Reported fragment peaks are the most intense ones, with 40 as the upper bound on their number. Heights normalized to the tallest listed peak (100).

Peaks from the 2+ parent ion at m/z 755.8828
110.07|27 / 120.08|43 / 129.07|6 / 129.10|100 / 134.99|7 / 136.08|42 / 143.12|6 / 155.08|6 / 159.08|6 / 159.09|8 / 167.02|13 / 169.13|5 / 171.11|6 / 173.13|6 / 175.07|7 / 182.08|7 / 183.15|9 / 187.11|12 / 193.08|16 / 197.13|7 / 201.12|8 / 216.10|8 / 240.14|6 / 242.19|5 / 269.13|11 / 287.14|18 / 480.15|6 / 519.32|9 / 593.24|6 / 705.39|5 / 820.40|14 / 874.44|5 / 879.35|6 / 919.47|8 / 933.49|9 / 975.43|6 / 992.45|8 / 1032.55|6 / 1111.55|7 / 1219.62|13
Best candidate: ASQLDCNFLKVVSS (0.99)
Theoretical neutral mass: 1509.7497 Da | Share of listed intensity explained: 31% | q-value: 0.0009 | Taxon: Homo sapiens | Order not fixed by the main ion series: A1-S2, D5-F8, K10-V11
Peak labels:
110.07|27 (none) / 120.08|43 (immonium F) / 129.07|6 (none) / 129.10|100 (none) / 134.99|7 (none) / 136.08|42 (none) / 143.12|6 (none) / 155.08|6 (none) / 159.08|6 (b2) / 159.09|8 (none) / 167.02|13 (none) / 169.13|5 (none) / 171.11|6 (none) / 173.13|6 (none) / 175.07|7 (y2-H2O) / 182.08|7 (none) / 183.15|9 (none) / 187.11|12 (none) / 193.08|16 (y2) / 197.13|7 (none) / 201.12|8 (none) / 216.10|8 (none) / 240.14|6 (none) / 242.19|5 (none) / 269.13|11 (b3-H2O) / 287.14|18 (b3) / 480.15|6 (int(DCNF)) / 519.32|9 (y5) / 593.24|6 (none) / 705.39|5 (none) / 820.40|14 (none) / 874.44|5 (none) / 879.35|6 (b8) / 919.47|8 (none) / 933.49|9 (none) / 975.43|6 (b9-NH3) / 992.45|8 (b9) / 1032.55|6 (none) / 1111.55|7 (y10) / 1219.62|13 (b11)

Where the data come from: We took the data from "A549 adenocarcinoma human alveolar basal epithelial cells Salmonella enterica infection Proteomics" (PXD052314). Species in the dataset: Escherichia coli and Homo sapiens. A549 cells infected with Salmonella enterica; MAPP proteasome-peptide isolation, proteasome pull-down and whole-cell extract; trypsin digestion for shotgun; label-free LC-MS/MS on Orbitrap Exploris 480. Recorded for this sample: strain: A549; material: cells. Proteolytic digestion was not part of the sample preparation. Fragmentation was carried out by HCD, with Orbitrap Exploris 480 as the instrument.